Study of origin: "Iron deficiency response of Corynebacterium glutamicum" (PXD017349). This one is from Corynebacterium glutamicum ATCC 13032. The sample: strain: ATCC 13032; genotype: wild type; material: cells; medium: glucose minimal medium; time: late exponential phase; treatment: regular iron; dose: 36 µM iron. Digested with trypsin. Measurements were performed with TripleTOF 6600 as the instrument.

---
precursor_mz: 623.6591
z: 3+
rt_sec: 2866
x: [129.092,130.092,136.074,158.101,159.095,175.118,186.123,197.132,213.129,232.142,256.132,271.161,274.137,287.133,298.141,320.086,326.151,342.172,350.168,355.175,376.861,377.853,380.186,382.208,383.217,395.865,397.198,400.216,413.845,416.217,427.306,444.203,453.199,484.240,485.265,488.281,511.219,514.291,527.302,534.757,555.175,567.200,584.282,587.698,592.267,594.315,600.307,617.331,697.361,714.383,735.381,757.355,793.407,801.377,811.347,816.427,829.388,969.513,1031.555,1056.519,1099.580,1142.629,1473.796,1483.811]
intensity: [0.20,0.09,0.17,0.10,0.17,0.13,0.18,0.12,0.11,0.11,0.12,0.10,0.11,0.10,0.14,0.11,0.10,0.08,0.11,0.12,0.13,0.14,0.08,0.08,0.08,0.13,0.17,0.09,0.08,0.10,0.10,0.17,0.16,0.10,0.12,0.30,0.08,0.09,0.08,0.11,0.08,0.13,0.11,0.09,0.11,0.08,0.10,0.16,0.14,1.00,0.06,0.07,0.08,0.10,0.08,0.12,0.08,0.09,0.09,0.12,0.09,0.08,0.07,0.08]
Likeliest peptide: LGKGVDATGQLDPEAIER
P(correct): 90%
Next best: n/a
Modifications: none | Molecular formula: C79H133N23O29 | Mass error: -4.5 ppm | Explained intensity: 27% | Cleavages seen: 5 of 17 | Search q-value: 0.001 | Protein's organism: Corynebacterium glutamicum | Measured neutral mass: 1867.955 Da
Marked peaks: y1 (175.118) | y2-NH3 (287.133) | internal-PEA (298.141) | b9^2 (400.216) | y4 (488.281) | y5-NH3 (600.307) | y5 (617.331) | y6-NH3 (697.361) | y6 (714.383)